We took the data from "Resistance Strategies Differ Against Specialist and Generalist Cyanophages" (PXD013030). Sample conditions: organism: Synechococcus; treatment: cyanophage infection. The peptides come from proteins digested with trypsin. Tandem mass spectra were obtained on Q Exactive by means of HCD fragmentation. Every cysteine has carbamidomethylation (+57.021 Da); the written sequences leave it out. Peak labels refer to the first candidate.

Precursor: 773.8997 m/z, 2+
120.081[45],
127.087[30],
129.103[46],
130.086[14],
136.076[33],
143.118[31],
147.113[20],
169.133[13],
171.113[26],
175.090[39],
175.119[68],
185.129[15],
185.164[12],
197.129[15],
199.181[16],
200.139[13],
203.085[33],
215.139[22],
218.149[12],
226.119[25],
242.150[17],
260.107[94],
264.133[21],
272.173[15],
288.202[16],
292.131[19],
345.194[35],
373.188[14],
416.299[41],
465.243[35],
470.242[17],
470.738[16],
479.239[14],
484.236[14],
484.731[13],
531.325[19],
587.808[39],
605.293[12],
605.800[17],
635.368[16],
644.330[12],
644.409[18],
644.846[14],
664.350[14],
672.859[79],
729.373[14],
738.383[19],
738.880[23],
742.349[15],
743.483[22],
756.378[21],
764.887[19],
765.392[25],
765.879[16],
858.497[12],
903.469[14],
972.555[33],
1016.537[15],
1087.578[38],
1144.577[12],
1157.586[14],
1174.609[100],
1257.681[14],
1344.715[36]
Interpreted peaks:
ion	m/z
int. GL-CO	143.118
int. GL	171.113
a2	175.090
y1	175.119
b2	203.085
b3	260.107
y2	288.202
a4	345.194
b4	373.188
y3	416.299
y4	531.325
y10^2+	587.808
y5	644.409
y12-NH3^2+	664.350
y12^2+	672.859
y13-H2O^2+	729.373
y13^2+	738.383
y13^2+ isotope	738.880
y6	743.483
parent-H2O^2+	764.887
parent-NH3^2+	765.392
y7	858.497
y8	972.555
y9	1087.578
y10-NH3	1157.586
y10	1174.609
y12	1344.715
Possible peptides:
#1 AMGLSDNDVLDKLR [99%]
Theoretical neutral mass: 1545.7821 Da
Precursor mass error: +1.8 ppm
Cleavages seen: 13 of 13
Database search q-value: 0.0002
Measured neutral mass: 1545.785 Da
Order not shown by the fragments: none